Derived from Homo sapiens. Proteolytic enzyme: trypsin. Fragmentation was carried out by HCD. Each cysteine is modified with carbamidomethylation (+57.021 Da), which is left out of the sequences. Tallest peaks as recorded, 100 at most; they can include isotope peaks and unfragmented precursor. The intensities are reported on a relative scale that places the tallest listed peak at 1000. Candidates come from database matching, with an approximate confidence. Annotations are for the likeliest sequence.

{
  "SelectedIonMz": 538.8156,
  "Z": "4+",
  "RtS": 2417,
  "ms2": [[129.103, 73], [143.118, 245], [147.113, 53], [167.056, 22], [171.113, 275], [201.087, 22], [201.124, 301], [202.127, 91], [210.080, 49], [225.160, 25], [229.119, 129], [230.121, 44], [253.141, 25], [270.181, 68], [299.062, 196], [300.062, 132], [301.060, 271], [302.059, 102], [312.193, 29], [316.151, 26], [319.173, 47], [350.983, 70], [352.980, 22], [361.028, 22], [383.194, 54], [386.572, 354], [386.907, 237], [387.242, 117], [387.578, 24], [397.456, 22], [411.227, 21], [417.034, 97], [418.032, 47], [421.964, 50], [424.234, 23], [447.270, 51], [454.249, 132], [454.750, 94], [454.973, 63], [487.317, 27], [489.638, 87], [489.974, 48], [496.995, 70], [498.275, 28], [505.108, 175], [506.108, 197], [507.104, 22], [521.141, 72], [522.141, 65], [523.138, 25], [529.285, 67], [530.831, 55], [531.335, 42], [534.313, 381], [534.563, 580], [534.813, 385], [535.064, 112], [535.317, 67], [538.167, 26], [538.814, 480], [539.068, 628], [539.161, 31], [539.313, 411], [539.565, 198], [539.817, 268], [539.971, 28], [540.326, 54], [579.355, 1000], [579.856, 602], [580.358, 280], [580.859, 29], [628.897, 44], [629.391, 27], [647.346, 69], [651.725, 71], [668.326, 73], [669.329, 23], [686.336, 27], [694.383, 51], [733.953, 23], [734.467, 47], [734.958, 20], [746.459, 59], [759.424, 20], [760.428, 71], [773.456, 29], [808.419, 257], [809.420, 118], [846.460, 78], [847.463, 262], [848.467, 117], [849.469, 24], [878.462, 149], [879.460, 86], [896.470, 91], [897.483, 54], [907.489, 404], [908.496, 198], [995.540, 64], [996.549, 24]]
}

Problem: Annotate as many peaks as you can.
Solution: [(319.17, "y3 +GSR"), (447.27, "y4 +K"), (746.46, "y7 +SVI"), (487.32, "y9²⁺ +KV"), (530.83, "y10²⁺ +S"), (579.36, "y11²⁺ +P"), (386.57, "y11³⁺"), (628.90, "y12²⁺ +V"), (733.95, "y14²⁺ +PL"), (489.64, "y14³⁺"), (201.09, "b2 +EA"), (686.34, "b6"), (896.47, "b8 +PL"), (995.54, "b9 +V"), (498.28, "b9²⁺"), (668.33, "b6-H2O"), (383.19, "b7-H2O²⁺"), (878.46, "b8-H2O"), (534.31, "precursor-H2O⁴⁺"), (534.56, "precursor-NH3⁴⁺"), (538.81, "precursor⁴⁺"), (386.91, "y11³⁺ M+1"), (387.24, "y11³⁺ M+2"), (387.58, "y11³⁺ M+3"), (489.97, "y14³⁺ M+1"), (531.34, "y10²⁺ M+1"), (534.81, "precursor-NH3⁴⁺ M+1"), (535.06, "precursor-NH3⁴⁺ M+2"), (535.32, "precursor-NH3⁴⁺ M+3"), (539.07, "precursor⁴⁺ M+1"), (539.31, "precursor⁴⁺ M+2"), (539.57, "precursor⁴⁺ M+3"), (579.86, "y11²⁺ M+1"), (580.36, "y11²⁺ M+2"), (580.86, "y11²⁺ M+3"), (669.33, "b6-H2O M+1"), (879.46, "b8-H2O M+1"), (996.55, "b9 M+1")]

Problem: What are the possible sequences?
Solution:
1. EAEDKIPLVPSKVSVIKGSR	99%

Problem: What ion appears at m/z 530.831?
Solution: The peak at m/z 530.831 is assigned to y10²⁺, which represents the last 10 residues (SKVSVIKGSR), charge 2+.

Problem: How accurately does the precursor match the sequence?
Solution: That is an error of +3.2 ppm, since the calculated m/z is 538.8139.